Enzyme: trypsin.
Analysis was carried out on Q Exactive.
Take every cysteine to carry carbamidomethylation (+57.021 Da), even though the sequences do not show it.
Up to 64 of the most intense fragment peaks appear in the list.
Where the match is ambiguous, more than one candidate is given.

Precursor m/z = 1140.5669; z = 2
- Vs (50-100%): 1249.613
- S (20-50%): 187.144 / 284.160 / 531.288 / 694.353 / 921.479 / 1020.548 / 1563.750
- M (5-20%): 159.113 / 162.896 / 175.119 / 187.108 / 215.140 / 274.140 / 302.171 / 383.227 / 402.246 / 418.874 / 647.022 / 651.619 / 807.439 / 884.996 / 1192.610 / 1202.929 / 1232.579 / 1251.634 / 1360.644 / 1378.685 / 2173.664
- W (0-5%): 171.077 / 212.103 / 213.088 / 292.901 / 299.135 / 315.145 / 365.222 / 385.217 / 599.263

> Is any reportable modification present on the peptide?
No modifications to list.

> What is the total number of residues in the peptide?
20 residues long.

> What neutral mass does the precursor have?
2279.119 Da, from (m/z − 1.00728) × 2.

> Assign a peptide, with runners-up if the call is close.
TISVSTQWQGGDVNLYENLR
Assignment confidence: 0.99
Next best: none found

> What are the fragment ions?
175.119 [y1] | 402.246 [y3] | 531.288 [y4] | 694.353 [y5] | 807.439 [y6] | 921.479 [y7] | 1020.548 [y8] | 1192.610 [y10] | 1249.613 [y11] | 1563.750 [y13] | 215.140 [b2] | 302.171 [b3] | 385.217 [y3-NH3] | 1232.579 [y11-NH3] | 1360.644 [y12-NH3] | 284.160 [b3-H2O] | 383.227 [b4-H2O] | 187.144 [a2] | 159.113 [internal-SV-CO] | 187.108 [internal-SV] | 274.140 [internal-SVS] | 315.145 [internal-QW]

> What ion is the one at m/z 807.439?
What appears at m/z 807.439 is y6, namely the last 6 residues (LYENLR), charge 1+.

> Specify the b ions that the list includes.
b2 and b3.

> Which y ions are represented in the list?
y1, y3, y4, y5, y6, y7, y8, y10, y11 and y13.